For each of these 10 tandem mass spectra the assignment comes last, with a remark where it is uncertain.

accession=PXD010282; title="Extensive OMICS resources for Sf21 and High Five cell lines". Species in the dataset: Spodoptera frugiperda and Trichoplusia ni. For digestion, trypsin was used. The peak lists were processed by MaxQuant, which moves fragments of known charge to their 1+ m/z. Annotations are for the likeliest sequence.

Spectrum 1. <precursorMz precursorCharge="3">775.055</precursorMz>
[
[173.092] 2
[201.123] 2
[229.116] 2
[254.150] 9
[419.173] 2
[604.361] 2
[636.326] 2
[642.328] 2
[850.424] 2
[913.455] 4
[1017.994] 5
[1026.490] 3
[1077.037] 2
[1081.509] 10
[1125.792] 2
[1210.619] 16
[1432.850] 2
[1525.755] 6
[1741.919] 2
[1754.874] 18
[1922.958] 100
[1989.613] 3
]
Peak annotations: y(17) at 1922.96; y(15) at 1754.87; y(10) at 1210.62; b(3)-18 at 254.15; y(13) at 1525.76; y(18)-17(2+) at 1017.99; y(16)(2+) at 913.46; b(2) at 173.09; y(7) at 850.42; int. TV at 201.12; y(3)-17 at 419.17
Ranked matches:
- ATVEPATQTVDFGRPAVFTC[+57.0215]R	strong
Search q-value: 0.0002
Stretches of unproven order: A1-T2, V3-E4, T7-Q8, T9-D11, F12-R14, P15-R21

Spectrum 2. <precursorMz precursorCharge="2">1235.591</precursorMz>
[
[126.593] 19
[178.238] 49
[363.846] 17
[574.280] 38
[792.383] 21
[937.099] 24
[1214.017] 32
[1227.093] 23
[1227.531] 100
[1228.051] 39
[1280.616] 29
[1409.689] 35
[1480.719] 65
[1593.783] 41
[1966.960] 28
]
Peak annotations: y(5) at 574.28; y(12) at 1280.62; p-17(2+) at 1227.09; y(7) at 792.38
Ranked matches:
- QAAAYGC[+57.0215]GVLAQFGGVQFAPAC[+57.0215]AR	weak

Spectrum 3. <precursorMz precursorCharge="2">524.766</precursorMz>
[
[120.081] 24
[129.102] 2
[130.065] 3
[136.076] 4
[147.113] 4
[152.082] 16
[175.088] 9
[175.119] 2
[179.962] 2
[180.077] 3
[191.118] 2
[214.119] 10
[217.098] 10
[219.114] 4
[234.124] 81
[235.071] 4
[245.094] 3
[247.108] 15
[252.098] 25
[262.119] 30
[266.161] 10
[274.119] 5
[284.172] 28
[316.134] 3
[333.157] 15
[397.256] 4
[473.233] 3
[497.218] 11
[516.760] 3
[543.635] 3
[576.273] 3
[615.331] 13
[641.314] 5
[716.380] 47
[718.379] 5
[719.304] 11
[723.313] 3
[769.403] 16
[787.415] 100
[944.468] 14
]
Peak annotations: y(7) at 787.42; a(2) at 234.12; y(6) at 716.38; b(2) at 262.12; y(2) at 284.17; Imm-F at 120.08; y(7)-18 at 769.40; b(3) at 333.16; y(5) at 615.33; y(2)-18 at 266.16; int. FA at 219.11; y(3) at 397.26; y(1) at 147.11; b(3)-17 at 316.13; b(2)-17 at 245.09; y(1)-18 at 129.10; int. FA-28 at 191.12
Ranked matches:
- NFATSMLHK	very strong
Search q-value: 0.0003
Stretches of unproven order: N1-F2, S5-M6

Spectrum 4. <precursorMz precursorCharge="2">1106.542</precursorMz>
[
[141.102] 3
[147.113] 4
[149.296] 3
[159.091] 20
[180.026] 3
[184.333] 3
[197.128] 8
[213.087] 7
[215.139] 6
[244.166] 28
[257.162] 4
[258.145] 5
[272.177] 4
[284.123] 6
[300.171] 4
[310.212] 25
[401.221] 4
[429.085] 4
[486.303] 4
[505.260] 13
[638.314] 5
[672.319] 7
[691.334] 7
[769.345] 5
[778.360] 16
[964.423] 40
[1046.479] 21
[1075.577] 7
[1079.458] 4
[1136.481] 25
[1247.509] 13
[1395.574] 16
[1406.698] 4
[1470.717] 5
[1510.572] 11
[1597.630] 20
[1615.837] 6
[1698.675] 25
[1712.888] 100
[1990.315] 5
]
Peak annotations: y(17) at 1712.89; y(2) at 244.17; y(10) at 1075.58; y(16) at 1615.84; int. PDA at 284.12; y(1) at 147.11
Ranked matches:
- SEPDAPPLGDSAPSQLGYSVPK	weak

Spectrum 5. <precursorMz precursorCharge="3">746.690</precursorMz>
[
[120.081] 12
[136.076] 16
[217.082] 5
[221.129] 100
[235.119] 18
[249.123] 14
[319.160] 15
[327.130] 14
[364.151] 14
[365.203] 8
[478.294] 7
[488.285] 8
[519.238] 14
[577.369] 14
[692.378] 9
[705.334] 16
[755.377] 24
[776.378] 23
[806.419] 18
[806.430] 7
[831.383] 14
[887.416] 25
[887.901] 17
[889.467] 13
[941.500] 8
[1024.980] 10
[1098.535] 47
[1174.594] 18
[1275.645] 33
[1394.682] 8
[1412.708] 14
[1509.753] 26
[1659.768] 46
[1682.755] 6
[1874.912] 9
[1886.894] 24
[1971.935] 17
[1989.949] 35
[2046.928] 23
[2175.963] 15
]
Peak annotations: a(2) at 221.13; y(19) at 1989.95; y(13) at 1275.65; y(15) at 1509.75; y(15)(2+) at 755.38; y(8) at 776.38; y(12) at 1174.59; int. PH at 235.12; y(19)-18 at 1971.94; y(7) at 705.33; Imm-Y at 136.08; y(3) at 319.16; b(3) at 364.15; y(14) at 1412.71; y(5) at 519.24; b(2) at 249.12; y(9) at 889.47; Imm-F at 120.08; y(18) at 1874.91; y(14)-18 at 1394.68; int. DT at 217.08
Ranked matches:
- TFDTYTPHTGEVIASVAEGDK	very strong
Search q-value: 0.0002
Stretches of unproven order: T1-F2, T4-T6, G10-V12, S15-V16, A17-E18, G19-K21

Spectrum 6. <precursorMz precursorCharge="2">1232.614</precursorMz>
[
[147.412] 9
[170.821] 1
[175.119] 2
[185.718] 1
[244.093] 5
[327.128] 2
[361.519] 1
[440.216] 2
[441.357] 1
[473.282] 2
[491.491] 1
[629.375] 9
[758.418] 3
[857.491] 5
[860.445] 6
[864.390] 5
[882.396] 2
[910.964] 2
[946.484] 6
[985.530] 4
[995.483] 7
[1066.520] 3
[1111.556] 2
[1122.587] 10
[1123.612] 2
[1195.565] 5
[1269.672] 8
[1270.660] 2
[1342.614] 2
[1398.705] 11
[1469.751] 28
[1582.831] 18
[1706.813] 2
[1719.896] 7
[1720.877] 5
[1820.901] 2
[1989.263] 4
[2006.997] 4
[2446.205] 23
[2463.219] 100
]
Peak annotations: y(13) at 1469.75; y(14) at 1582.83; y(12) at 1398.71; y(10) at 1122.59; y(6) at 629.38; y(11) at 1269.67; y(15) at 1719.90; b(9) at 995.48; y(15)(2+) at 860.45; y(17)(2+) at 946.48; b(11) at 1195.57; b(2) at 244.09; y(8) at 857.49; b(8)-18 at 864.39; y(9) at 985.53; y(18) at 2007.00; b(10) at 1066.52; y(7) at 758.42; b(8) at 882.40; y(4) at 473.28; b(12) at 1342.61; y(1) at 175.12; y(16)(2+) at 910.96; b(15) at 1706.81; b(3)-18 at 327.13; b(4)-18 at 440.22
Ranked matches:
- NETLDATHLAEFHQVEGVIANR	very strong
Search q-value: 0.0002
Stretches of unproven order: N1-E2, T3-L4, G17-V18, I19-N21

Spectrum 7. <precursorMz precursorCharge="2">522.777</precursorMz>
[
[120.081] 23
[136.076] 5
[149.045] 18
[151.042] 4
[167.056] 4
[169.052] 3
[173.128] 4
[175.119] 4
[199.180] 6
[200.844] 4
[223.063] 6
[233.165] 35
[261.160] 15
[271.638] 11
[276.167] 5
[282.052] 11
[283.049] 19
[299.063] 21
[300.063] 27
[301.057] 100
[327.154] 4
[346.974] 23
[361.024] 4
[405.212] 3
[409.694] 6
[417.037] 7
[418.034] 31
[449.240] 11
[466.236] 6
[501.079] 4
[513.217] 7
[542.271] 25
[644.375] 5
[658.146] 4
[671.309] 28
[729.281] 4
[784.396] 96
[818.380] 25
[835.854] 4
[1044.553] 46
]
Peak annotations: y(6) at 784.40; p at 1044.55; a(2) at 233.17; y(5) at 671.31; y(4) at 542.27; Imm-F at 120.08; b(2) at 261.16; y(4)(2+) at 271.64; y(7)(2+) at 449.24; y(2) at 276.17; y(1) at 175.12; y(5)-18(2+) at 327.15; y(3) at 405.21
Ranked matches:
- FLLEHETR	very strong
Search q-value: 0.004
Stretches of unproven order: none

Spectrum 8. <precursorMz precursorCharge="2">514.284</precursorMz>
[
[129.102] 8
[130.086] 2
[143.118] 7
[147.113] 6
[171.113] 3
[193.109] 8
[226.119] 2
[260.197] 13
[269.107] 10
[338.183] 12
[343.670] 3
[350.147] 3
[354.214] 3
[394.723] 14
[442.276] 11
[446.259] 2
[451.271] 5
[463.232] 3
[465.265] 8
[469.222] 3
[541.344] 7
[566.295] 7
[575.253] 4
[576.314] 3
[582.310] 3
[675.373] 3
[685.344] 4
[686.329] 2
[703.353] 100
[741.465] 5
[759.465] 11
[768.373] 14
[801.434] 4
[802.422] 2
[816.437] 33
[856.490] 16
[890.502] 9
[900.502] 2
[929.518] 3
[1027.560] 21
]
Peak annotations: p at 1027.56; b(7) at 768.37; y(2) at 260.20; y(7) at 759.47; b(2) at 269.11; y(8) at 890.50; y(1)-18 at 129.10; y(1) at 147.11; b(5) at 582.31; b(4) at 469.22; y(4) at 446.26; y(1)-17 at 130.09
Ranked matches:
- HMSLLADLK	very strong
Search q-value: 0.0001
Stretches of unproven order: S3-L4, A6-D7

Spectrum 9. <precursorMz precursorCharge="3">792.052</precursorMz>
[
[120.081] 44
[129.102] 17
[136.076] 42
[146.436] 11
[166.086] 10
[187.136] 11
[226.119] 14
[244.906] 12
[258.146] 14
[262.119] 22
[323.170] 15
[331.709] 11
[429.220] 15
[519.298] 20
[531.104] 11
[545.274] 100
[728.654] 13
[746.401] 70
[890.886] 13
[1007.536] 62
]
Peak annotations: y(8) at 1007.54; Imm-F at 120.08; Imm-Y at 136.08; y(4) at 519.30; y(1)-18 at 129.10; b(4) at 429.22; y(2)-17 at 258.15
Ranked matches:
- M[+15.9949]PLATSTDYGNSLFNVQMLQK	weak

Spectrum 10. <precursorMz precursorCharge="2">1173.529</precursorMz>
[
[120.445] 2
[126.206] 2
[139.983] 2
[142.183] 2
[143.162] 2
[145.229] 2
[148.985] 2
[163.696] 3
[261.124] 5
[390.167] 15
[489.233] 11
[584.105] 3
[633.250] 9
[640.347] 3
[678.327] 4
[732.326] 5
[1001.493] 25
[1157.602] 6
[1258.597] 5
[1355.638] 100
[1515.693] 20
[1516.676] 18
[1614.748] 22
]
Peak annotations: y(13) at 1355.64; y(10) at 1001.49; y(15) at 1614.75; y(14) at 1515.69; int. PYE at 390.17; b(5) at 633.25; int. PY at 261.12; b(6) at 732.33; y(12) at 1258.60; y(13)(2+) at 678.33
Ranked matches:
- DQPYEVVC[+57.0215]PPC[+57.0215]PPSINSSSGR	strong
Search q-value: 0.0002
Stretches of unproven order: D1-E5, P10-C11, P12-R21